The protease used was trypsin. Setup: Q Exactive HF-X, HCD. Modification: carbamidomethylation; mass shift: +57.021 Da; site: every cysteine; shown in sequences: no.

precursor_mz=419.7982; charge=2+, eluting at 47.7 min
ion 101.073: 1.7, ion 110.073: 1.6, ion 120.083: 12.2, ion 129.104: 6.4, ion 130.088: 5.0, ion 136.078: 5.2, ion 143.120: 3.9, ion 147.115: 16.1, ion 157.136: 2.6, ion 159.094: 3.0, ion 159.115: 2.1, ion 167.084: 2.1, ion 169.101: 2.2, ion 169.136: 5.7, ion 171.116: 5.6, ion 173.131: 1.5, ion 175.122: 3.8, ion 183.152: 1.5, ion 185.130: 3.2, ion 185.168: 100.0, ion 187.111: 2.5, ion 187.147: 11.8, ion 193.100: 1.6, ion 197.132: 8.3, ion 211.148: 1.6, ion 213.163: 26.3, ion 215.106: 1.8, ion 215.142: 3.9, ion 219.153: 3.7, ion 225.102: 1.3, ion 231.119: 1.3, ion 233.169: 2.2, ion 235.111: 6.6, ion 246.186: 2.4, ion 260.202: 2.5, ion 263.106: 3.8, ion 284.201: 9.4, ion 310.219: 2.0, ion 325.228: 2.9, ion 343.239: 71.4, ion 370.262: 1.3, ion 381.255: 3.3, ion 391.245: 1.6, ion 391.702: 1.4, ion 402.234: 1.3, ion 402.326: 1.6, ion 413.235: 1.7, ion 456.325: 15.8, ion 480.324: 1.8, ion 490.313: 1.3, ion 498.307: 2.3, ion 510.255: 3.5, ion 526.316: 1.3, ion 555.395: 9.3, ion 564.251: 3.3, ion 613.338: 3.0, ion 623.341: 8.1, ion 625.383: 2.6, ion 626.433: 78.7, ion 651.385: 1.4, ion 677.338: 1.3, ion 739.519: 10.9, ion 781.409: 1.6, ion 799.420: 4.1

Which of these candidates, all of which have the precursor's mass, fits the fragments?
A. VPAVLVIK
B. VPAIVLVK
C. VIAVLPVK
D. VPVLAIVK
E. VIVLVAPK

Answer: C

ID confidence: 99%
Peak identities:
| m/z | ion |
|---|---|
| 129.104 | y1-H2O |
| 130.088 | y1-NH3 |
| 143.120 | internal-AV-CO |
| 147.115 | y1 |
| 157.136 | internal-IA-CO |
| 169.136 | internal-PV-CO |
| 171.116 | internal-AV |
| 183.152 | internal-LP-CO |
| 185.130 | internal-IA |
| 185.168 | a2 |
| 197.132 | internal-PV |
| 211.148 | internal-LP |
| 213.163 | b2 |
| 246.186 | y2 |
| 284.201 | b3 |
| 310.219 | internal-VLP |
| 325.228 | y3-H2O |
| 343.239 | y3 |
| 370.262 | y7(2+) |
| 381.255 | internal-AVLP |
| 456.325 | y4 |
| 555.395 | y5 |
| 626.433 | y6 |
| 739.519 | y7 |